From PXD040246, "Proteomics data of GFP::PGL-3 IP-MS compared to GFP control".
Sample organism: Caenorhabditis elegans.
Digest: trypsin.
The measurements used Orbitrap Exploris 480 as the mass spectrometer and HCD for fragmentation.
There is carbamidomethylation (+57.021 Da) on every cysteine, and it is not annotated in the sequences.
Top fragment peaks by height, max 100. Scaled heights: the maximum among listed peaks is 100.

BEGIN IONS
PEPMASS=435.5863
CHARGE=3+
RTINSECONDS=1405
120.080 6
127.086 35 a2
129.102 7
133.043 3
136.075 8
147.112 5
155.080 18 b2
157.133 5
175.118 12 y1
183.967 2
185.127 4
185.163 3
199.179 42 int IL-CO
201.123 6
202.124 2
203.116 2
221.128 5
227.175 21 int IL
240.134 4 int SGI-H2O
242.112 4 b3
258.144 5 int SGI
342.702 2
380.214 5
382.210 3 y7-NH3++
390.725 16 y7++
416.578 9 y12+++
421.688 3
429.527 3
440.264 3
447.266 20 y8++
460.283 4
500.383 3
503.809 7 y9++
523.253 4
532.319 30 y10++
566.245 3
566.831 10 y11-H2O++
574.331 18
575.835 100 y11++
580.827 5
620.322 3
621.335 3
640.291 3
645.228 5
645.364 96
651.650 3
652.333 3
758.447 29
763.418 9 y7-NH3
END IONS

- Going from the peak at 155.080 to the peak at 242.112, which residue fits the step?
  Gap: 87.032 | Match: serine (S) | Residue mass: 87.032

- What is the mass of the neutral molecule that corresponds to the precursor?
  M = (m/z − 1.00728) × 3 = 1303.737 Da.

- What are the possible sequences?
  GPSGILPSRPAPR, probability 0.99